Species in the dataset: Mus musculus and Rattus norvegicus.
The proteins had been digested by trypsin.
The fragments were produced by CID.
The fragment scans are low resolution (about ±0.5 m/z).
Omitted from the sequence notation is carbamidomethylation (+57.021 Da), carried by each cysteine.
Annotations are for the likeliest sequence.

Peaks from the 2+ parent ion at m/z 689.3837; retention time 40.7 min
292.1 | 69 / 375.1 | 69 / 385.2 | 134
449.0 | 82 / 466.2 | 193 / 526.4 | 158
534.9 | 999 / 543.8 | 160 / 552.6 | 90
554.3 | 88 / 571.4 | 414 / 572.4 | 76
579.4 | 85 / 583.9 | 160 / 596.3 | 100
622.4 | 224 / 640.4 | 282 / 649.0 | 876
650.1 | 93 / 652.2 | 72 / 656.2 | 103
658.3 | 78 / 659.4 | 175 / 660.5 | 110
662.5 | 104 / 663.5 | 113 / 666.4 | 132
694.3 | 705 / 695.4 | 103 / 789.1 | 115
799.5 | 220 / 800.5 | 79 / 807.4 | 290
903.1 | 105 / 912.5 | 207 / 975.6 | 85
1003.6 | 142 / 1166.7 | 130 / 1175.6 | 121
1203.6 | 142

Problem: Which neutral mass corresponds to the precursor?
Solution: 1376.753 Da; that is (m/z − 1.00728) times 2.

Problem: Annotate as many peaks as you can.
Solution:
y(3) +TVR	375.1
y(5) +PV	571.4
y(7) +DL	799.5
y(8) +L	912.5
y(9)(2+) +R	534.9
b(4)	466.2
b(5) +L	579.4
b(6) +D	694.3
b(7) +L	807.4
b(9) +PV	1003.6
b(11) +TV	1203.6
y(5)-17	554.3
y(6)-18	666.4
y(10)-17	1166.7
b(3)-18	292.1
a(9)	975.6
y(5) 13C	572.4
b(6) 13C	695.4
y(7) 13C	800.5

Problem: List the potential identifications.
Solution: GHDRLDLPVTVR (confidence 0.99)

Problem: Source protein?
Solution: Rho guanine nucleotide exchange factor 2 (Arhgef2, Q60875, Mus musculus), residues 904 to 915 (other genes whose proteins hold it: 1).

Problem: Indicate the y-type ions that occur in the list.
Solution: y3, y5, y7, y8 and y9.

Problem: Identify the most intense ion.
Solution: Ion: y(9)(2+). m/z: 534.9. Corresponds to the last 9 residues (RLDLPVTVR), charge 2+.

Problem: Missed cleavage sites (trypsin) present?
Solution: No cut occurred after R4, so the count is 1.